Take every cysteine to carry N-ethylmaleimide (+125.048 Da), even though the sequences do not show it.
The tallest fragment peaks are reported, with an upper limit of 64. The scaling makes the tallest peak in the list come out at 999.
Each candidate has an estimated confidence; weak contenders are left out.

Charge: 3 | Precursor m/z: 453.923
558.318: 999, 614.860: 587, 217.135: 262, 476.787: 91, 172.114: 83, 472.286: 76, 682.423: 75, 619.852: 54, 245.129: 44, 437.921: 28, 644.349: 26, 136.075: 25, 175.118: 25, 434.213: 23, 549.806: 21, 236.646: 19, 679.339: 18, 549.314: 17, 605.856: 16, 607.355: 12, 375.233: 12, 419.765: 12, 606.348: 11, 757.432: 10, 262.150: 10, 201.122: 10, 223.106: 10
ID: MLYNRPLPISR
Reliability: very strong
Other candidates: -
PTMs: none; Molecular formula: C61H102N18O15S; Calculated monoisotopic mass: 1358.7493 Da; Intensity explained: 91%
Assigned peaks:
- Y immonium, 136.08
- y_1, 175.12
- IS internal, 201.12
- a_2, 217.14
- y_4++, 236.65
- b_2, 245.13
- y_2, 262.15
- y_3, 375.23
- y_7++, 419.77
- YNR internal, 434.21
- y_4, 472.29
- y_8++, 476.79
- y_9-H2O++, 549.31
- b_9++, 549.81
- y_9++, 558.32
- y_10-H2O++, 605.86
- y_10-NH3++, 606.35
- y_10++, 614.86
- y_6, 682.42

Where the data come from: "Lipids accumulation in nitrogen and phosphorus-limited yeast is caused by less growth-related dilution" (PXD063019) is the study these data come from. The study's record names Yarrowia lipolytica and Rhodotorula toruloides. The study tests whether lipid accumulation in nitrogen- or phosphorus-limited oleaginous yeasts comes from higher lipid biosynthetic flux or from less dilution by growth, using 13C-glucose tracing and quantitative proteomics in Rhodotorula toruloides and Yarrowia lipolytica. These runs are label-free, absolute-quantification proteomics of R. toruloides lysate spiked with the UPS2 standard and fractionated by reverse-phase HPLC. Sample conditions: strain: IFO0880; material: cells; method: label-free data-dependent acquisition, Orbitrap Fusion Lumos. Digestion protease: trypsin. Precursor fragmentation: HCD.